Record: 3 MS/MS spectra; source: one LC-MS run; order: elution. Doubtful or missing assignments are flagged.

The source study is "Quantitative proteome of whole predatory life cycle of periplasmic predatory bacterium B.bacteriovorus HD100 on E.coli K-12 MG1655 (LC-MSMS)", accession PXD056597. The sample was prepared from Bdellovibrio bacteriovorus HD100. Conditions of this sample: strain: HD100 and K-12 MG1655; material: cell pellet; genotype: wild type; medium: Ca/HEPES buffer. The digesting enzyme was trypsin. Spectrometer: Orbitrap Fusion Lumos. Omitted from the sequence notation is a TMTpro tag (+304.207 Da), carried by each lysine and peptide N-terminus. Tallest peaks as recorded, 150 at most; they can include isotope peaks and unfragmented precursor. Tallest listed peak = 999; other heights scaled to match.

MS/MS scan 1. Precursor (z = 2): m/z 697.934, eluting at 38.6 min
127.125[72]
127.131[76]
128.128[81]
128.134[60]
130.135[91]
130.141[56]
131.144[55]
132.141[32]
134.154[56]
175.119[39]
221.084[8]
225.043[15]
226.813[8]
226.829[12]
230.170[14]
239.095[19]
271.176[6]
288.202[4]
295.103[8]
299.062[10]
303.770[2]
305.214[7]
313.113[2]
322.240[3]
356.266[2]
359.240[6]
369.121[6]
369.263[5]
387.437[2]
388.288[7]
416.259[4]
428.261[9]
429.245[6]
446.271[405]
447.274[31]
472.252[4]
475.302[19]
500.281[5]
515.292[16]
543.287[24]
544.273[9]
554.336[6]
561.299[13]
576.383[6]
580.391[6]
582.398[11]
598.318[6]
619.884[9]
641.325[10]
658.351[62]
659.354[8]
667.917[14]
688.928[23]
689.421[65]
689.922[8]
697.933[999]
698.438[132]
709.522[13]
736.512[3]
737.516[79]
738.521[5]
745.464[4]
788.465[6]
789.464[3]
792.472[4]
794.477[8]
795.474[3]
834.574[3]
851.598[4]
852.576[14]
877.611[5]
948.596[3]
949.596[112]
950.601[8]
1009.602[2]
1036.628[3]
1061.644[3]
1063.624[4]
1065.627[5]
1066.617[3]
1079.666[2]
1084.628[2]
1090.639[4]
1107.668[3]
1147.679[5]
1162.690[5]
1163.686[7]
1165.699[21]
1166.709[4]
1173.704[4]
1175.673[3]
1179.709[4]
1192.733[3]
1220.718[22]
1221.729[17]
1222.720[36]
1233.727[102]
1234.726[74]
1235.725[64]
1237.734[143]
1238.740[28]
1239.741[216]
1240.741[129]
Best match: KGTPDLR - 0.30
Peaks accounted for:
mz,ion
127.13,reporter ion
127.13,reporter ion
128.13,reporter ion
128.13,reporter ion
130.14,reporter ion
130.14,reporter ion
131.14,reporter ion
132.14,reporter ion
134.15,reporter ion
175.12,y1
271.18,y2-NH3
288.20,y2
305.21,intact tag
500.28,y4
554.34,b5++
641.33,y6-NH3
658.35,y6
659.35,y6 iso1
688.93,p-H2O++
689.42,p-NH3++
689.92,p-NH3++ iso1
697.93,p++
698.44,p++ iso1
709.52,a1
737.52,b1
738.52,b1 iso1
1079.67,a5
1090.64,b5-NH3
1107.67,b5

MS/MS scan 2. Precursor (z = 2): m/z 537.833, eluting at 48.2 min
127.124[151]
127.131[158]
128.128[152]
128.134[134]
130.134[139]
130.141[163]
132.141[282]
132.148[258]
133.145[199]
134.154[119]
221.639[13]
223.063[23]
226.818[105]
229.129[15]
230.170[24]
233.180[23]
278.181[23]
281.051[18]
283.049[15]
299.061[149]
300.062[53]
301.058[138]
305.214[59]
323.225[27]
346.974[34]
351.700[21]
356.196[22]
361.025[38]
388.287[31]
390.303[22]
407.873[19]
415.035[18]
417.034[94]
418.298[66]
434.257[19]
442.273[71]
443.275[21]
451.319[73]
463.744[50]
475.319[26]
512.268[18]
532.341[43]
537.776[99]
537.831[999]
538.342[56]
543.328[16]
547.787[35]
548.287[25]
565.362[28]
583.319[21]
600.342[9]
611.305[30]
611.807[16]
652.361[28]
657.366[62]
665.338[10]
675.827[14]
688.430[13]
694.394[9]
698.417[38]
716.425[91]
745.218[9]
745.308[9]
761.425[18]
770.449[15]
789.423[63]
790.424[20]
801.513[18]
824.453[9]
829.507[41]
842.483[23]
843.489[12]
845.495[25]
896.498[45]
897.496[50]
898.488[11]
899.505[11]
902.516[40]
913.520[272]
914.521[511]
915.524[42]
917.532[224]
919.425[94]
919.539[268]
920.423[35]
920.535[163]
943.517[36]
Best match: LGGPSIAR - 0.70
Peaks accounted for:
mz,ion
127.12,reporter ion
127.13,reporter ion
128.13,reporter ion
128.13,reporter ion
130.13,reporter ion
130.14,reporter ion
132.14,reporter ion
132.15,reporter ion
133.15,reporter ion
134.15,reporter ion
229.13,y2-NH3
305.21,intact tag
390.30,a1
418.30,b1
475.32,b2
532.34,b3
537.83,p++
543.33,y5
583.32,y6-NH3
600.34,y6
657.37,y7
688.43,a5
698.42,b5-H2O
716.43,b5
801.51,a6
829.51,b6

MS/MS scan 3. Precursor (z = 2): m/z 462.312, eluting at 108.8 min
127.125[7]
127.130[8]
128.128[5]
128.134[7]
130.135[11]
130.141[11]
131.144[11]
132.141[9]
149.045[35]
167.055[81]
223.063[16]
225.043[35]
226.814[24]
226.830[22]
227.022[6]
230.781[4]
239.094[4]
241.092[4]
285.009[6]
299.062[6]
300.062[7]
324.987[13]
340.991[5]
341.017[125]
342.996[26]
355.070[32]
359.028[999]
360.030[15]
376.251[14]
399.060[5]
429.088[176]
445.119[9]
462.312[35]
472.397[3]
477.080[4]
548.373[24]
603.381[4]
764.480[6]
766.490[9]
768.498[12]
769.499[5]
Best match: no reliable match